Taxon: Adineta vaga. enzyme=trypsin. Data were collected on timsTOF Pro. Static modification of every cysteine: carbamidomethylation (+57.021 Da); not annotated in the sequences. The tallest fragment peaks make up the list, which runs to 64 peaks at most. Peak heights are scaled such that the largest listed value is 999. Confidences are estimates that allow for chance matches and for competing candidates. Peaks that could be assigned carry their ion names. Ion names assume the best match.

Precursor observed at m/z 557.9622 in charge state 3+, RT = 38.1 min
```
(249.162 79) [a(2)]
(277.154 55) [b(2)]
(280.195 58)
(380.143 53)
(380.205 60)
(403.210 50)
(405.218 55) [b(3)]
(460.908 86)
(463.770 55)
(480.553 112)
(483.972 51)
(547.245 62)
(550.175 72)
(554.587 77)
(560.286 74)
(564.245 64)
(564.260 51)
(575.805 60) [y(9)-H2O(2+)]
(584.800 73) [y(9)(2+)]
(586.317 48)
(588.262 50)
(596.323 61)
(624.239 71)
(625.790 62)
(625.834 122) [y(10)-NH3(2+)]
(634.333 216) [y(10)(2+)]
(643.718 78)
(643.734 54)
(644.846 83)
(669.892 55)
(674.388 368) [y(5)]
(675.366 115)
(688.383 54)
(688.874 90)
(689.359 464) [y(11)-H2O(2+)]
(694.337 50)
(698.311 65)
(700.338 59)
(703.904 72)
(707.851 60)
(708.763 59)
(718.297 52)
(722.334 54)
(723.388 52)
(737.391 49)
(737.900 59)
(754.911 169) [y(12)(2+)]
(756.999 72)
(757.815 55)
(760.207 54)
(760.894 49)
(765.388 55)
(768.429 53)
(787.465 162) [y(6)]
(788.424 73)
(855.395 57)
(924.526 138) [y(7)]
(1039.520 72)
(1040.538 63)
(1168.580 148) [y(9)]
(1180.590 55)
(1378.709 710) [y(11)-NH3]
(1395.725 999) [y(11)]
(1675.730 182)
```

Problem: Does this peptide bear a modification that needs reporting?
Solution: No modification to report.

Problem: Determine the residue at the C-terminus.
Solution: Arginine, R.

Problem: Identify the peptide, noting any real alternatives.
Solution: YLQVEDHLEEIKR [0.99]

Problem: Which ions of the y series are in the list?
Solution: y5, y6, y7, y9, y10, y11 and y12.

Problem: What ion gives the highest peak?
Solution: For m/z 1395.725, the assignment is y(11): the last 11 residues (QVEDHLEEIKR), charge 1+.